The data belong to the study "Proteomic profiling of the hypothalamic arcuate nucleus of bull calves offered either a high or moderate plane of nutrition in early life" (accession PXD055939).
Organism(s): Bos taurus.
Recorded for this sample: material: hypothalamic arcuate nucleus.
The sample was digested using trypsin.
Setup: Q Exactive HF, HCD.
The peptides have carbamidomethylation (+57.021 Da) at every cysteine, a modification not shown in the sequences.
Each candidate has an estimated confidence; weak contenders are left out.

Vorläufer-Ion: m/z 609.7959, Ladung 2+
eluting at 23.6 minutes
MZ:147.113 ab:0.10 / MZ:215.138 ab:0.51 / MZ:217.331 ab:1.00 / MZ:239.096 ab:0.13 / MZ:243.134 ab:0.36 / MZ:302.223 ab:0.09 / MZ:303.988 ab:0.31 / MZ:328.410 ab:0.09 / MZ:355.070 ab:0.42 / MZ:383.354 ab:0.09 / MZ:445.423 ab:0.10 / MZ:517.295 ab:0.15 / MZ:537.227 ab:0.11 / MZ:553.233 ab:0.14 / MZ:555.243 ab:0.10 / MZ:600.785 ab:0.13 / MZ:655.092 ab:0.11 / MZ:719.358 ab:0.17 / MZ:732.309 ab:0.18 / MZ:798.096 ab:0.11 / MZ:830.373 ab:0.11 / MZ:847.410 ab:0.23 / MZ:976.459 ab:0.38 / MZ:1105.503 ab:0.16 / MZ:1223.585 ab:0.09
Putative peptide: LEEQSDQLEK - high
PTMs: none; Molecular formula: C50H83N13O22; Theoretical neutral mass: 1217.5776 Da; Matched intensity: 41%; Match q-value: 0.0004; Protein match: Huntingtin-interacting protein 1-related protein (HIP1R, A0AAA9TRR7); Residues: 614-623; Species: Bos taurus; Neutral mass: 1217.577 Da; Order not fixed by the main ion series: S5-D6, Q7-E9
Fragment ions:
mz,ion
215.138,a2
976.459,y8
243.134,b2
847.410,y7
719.358,y6
1105.503,y9
517.295,y4
600.785,parent-18(2+)
147.113,y1